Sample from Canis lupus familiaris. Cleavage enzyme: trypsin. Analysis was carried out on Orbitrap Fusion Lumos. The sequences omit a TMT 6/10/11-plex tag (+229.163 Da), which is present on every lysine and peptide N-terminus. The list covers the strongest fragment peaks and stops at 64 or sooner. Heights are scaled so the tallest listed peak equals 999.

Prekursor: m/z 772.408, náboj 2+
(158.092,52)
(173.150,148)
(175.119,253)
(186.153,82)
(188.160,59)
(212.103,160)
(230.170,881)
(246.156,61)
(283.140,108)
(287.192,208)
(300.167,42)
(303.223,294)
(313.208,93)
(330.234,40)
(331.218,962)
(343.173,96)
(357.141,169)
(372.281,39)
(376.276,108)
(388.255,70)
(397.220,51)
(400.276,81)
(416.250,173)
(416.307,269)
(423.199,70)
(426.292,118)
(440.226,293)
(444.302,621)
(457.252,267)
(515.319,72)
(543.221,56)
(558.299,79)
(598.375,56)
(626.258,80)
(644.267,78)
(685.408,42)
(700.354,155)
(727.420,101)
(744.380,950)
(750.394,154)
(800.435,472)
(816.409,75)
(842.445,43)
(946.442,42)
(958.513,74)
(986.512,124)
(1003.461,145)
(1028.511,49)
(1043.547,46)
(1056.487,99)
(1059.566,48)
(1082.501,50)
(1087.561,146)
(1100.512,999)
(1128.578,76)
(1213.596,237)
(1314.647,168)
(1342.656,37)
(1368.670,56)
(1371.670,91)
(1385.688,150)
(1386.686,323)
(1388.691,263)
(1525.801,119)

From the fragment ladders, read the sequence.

Precursor neutral mass is 1542.801 Da (m/z 772.408, charge state 2+).

Reading the y ions from the C-terminus, with water plus a proton (19.018) as the start:
y1 175.119: +156.101 = R
y2 246.156: +71.037 = A
y4 457.252: +211.096 = maybe N + P; order not shown
y5 558.299: +101.047 = T
y6 744.380: +186.081 = W
y8 946.442: +202.062 = maybe A + M, or C + V, or D + S; order not shown
y9 1003.461: +57.019 = G
y10 1100.512: +97.051 = P
y11 1213.596: +113.084 = L/I
Whole peptide (MH+) minus the last y ion: 330.21 = T with the terminal +229.16

For the b series, read from the N-terminus and start from a proton (1.007):
b1 331.218: +330.211 = T with the terminal +229.16
b2 444.302: +113.084 = L/I
b4 598.375: +154.073 = maybe G + P; order not shown
b5 685.408: +87.033 = S
b6 800.435: +115.027 = D
b7 986.512: +186.077 = W
b8 1087.561: +101.049 = T

From these steps alone: TLPGSDWT(211.096 Da)AR. Any L could be I.

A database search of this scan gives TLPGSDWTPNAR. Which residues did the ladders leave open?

PN accounts for the 211.096 gap (calc. 211.096).
The peptide's calculated mass is 1542.799 Da.

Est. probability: 0.99
Interpreted peaks: 158.092 y1-NH3, 175.119 y1, 212.103 internal PN, 230.170 whole tag, 246.156 y2, 283.140 internal PNA, 303.223 a1, 331.218 b1, 343.173 y3-NH3, 357.141 internal PGSD, 416.307 a2, 426.292 b2-H2O, 440.226 y4-NH3, 444.302 b2, 457.252 y4, 543.221 internal PGSDW, 558.299 y5, 598.375 b4, 644.267 internal PGSDWT, 685.408 b5, 744.380 y6, 800.435 b6, 946.442 y8, 986.512 b7, 1003.461 y9, 1059.566 a8, 1082.501 y10-H2O, 1087.561 b8, 1100.512 y10, 1213.596 y11